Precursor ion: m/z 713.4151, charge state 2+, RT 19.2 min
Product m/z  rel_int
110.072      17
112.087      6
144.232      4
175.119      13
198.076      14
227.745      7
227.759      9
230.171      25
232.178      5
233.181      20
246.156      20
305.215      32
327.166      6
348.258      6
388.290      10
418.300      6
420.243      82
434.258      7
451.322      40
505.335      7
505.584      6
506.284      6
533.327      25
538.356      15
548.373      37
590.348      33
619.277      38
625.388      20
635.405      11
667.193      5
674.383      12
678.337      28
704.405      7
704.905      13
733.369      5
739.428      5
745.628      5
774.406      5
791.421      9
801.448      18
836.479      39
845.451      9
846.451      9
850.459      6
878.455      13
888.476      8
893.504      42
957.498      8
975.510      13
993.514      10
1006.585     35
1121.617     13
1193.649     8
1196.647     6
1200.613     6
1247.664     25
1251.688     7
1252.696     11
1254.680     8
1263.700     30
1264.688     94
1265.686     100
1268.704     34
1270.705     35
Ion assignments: 305.215: tag ion; 420.243: b1; 451.322: y1; 505.335: a2; 533.327: b2; 538.356: y2; 590.348: b3; 625.388: y3; 704.405: prec-H2O^2; 704.905: prec-NH3^2; 739.428: y4; 801.448: b5; 836.479: y5; 888.476: b6; 893.504: y6; 957.498: b7-H2O; 975.510: b7; 1006.585: y7
Suggested sequence: (+304.21)-DLGPNSSK(+304.21)
Reliability: very high
PTMs: a TMTpro tag on the N-terminus and a TMTpro tag on K8
Theoretical neutral mass: 1424.8120 Da
Cleavages seen: 7 of 7
From protein: Calpain-1 catalytic subunit (CAPN1, P07384)
Protein positions: 72-79
Neutral mass: 1424.816 Da

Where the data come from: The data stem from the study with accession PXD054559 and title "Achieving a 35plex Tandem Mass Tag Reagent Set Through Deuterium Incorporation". The sample was taken from Homo sapiens. Conditions of this sample: material: cells. Enzyme: trypsin. Ions fragmented via HCD.